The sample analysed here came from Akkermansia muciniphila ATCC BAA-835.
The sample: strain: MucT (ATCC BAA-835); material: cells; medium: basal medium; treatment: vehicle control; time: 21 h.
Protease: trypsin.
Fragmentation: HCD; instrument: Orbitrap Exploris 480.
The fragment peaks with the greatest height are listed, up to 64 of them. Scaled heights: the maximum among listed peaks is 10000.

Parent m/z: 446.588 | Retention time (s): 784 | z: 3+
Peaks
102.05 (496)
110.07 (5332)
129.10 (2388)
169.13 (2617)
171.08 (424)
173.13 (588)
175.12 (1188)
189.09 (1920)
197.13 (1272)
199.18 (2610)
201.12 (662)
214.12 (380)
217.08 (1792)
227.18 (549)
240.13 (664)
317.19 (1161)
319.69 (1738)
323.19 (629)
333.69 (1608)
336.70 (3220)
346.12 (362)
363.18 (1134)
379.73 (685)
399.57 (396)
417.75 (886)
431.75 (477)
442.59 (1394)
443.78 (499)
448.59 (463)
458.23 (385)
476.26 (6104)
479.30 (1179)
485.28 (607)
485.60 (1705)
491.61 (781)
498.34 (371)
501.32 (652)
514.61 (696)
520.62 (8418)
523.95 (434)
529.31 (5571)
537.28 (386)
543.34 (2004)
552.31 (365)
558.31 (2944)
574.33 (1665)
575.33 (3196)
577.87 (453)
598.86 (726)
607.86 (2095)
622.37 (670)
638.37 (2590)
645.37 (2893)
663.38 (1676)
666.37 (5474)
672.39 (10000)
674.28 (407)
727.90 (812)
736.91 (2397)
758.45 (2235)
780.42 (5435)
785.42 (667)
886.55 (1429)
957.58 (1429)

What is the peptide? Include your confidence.
RITTGHPVLMGR (0.99)

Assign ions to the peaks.
y6 672.39
y4 476.26
b5 529.31
b6 666.37
imm H 110.07
y6++ 336.70
y5 575.33
y5-NH3 558.31
a6 638.37
b6++ 333.69
y1 175.12
y3 363.18
a5 501.32
b8++ 431.75
Another precursor seems to contribute: ILSEEEKAKLAEKAAR [z=4] - b2 227.18, y3 317.19, y5 574.33, y6 645.37, y7 758.45, y8 886.55, y9 957.58